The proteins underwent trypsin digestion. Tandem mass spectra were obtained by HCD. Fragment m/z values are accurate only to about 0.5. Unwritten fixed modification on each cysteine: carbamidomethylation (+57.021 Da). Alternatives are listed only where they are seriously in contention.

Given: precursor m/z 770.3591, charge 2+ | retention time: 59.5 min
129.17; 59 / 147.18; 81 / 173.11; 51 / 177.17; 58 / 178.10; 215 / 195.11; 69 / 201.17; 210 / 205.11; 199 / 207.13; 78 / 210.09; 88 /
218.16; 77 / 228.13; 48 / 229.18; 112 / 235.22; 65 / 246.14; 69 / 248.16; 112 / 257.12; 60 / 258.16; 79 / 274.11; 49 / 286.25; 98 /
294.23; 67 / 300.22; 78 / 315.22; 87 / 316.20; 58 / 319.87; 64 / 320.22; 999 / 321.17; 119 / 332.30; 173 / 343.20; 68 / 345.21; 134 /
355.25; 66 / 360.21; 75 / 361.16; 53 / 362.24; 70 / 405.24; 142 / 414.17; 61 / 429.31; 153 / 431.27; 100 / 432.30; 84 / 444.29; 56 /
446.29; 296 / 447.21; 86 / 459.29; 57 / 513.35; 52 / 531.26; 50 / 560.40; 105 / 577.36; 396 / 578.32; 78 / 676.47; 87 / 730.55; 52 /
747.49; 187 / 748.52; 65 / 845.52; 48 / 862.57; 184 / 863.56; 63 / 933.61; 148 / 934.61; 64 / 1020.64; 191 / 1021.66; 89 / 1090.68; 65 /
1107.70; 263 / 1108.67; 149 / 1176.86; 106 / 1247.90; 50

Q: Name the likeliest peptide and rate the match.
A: FGDLSSADAVMNNAK (prob. 99%)

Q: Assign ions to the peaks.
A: 320.22 [b3] | 577.36 [y5] | 446.29 [y4] | 1107.70 [y11] | 201.17 [y2-NH3] | 205.11 [b2] | 1020.64 [y10] | 747.49 [y7] | 862.57 [y8] | 332.30 [y3] | 429.31 [y4-NH3] | 1108.67 [y11 iso1] | 933.61 [y9] | 405.24 [a4] | 560.40 [y5-NH3] | 1021.66 [y10 iso1] | 676.47 [y6] | 315.22 [y3-NH3] | 447.21 [y4 iso1] | 147.18 [y1] | 578.32 [y5 iso1] | 218.16 [y2] | 748.52 [y7 iso1] | 1090.68 [y11-NH3] | 934.61 [y9 iso1] | 863.56 [y8 iso1] | 129.17 [y1-H2O] | 177.17 [a2] | 730.55 [y7-NH3] | 845.52 [y8-NH3]

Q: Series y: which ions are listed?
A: y1, y2, y3, y4, y5, y6, y7, y8, y9, y10 and y11.

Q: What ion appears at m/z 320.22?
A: The ion b3 accounts for m/z 320.22: the first 3 residues (FGD), charge 1+.

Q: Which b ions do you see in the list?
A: b2 and b3.